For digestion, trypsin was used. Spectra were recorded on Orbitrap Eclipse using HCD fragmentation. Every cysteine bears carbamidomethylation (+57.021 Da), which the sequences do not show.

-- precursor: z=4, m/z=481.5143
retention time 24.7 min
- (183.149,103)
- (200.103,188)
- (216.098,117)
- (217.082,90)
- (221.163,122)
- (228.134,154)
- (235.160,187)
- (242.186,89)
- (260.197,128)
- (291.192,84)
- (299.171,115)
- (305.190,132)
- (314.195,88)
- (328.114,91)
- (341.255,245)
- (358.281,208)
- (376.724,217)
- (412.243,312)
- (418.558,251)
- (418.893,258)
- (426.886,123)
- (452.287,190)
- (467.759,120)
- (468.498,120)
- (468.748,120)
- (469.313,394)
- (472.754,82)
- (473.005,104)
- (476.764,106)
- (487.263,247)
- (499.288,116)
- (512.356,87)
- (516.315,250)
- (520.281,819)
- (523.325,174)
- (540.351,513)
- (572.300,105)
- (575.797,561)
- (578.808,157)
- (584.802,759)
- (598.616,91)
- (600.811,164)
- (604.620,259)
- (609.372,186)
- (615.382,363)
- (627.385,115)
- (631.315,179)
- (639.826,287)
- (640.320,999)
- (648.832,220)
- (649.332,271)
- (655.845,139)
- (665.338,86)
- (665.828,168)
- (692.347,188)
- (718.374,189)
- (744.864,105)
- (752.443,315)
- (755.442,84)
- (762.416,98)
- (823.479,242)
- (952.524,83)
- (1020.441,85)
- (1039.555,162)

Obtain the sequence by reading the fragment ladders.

Precursor neutral mass is 1922.028 Da (m/z 481.5143, charge state 4+).

y ladder from the C-terminus, baseline water + proton = 19.018:
y2 260.197: +241.179 = tentatively K + L/I, order unknown
y4 516.315: +256.118 = perhaps Q + Q
y5 615.382: +99.067 = V
y6 752.443: +137.061 = H
y7 823.479: +71.036 = A
y8 952.524: +129.045 = E
y9 1039.555: +87.031 = S
Subtracting the last y ion from MH+: 883.48 = an unresolved gap

b series read N-terminus first; origin at a proton (1.007):
b2 242.186: +241.179 = tentatively K + L/I, order unknown
b3 341.255: +99.069 = V
b4 469.313: +128.058 = Q
b5 540.351: +71.038 = A
b6 627.385: +87.034 = S
b7 755.442: +128.057 = Q

Joining the ladders at b 755.442 and y 1039.555: 129.05 = E

Sequence with mass gaps: <241.179>VQASQESEAHV<256.118><241.179>.

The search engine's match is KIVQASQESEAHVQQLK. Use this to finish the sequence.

241.179: KI, 241.179 by calculation
256.118: QQ, 256.117 by calculation
241.179: LK, 241.179 by calculation
Whole peptide: calculated 1922.022 Da, measured 1922.028.

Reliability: 99%
Annotation: 640.32 y11-NH3++, 520.28 y9++, 584.80 y10++, 575.80 y10-H2O++, 540.35 b5, 469.31 b4, 615.38 y5, 752.44 y6, 412.24 y7++, 639.83 y11-H2O++, 649.33 y11++ isotope, 516.32 y4, 341.26 b3, 823.48 y7, 648.83 y11++, 376.72 y6++, 452.29 b4-NH3, 692.35 y12++, 200.10 internal-QA, 235.16 b4++, 609.37 b6-H2O, 523.33 b5-NH3, 1039.56 y9, 228.13 internal-VQ, 305.19 b6-H2O++, 260.20 y2, 467.76 y8-H2O++, 216.10 internal-SQ, 499.29 y4-NH3, 627.39 b6, 299.17 internal-VQA, 476.76 y8++, 217.08 internal-ES, 242.19 b2, 314.20 b6++, 512.36 a5, 755.44 b7, 952.52 y8